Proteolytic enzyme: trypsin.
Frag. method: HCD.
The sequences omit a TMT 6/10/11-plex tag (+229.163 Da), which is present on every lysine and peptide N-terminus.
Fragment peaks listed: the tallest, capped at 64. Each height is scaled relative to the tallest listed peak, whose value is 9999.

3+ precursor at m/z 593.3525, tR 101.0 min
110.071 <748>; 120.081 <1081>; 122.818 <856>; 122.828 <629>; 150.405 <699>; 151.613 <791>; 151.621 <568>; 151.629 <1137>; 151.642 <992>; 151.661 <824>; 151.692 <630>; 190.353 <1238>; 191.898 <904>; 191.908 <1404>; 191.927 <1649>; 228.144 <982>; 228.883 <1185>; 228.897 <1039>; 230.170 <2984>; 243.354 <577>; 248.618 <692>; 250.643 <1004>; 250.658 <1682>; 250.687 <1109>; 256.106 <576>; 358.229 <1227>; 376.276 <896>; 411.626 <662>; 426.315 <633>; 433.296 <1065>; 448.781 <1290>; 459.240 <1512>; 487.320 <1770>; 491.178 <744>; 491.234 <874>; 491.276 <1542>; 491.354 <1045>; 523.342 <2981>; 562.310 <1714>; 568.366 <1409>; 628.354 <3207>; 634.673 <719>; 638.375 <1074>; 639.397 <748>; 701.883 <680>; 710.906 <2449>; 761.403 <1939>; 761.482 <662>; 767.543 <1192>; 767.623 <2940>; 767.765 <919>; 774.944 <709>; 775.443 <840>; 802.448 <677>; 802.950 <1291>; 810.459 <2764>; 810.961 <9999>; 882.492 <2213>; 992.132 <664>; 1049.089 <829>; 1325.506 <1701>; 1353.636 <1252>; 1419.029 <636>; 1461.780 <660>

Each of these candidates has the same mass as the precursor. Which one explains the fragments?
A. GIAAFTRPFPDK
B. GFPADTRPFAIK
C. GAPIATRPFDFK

(C)
Looking at matched b and y ions, we get 2 for A, 2 for B and 11 for C.

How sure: very high
Peak assignments:
376.28 → y1
523.34 → y2
638.38 → y3
882.49 → y5
710.91 → y10++
358.23 → b2
568.37 → b4
639.40 → b5
448.78 → b7++
628.35 → b10++
701.88 → b11++
120.08 → imm(F)
230.17 → intact tag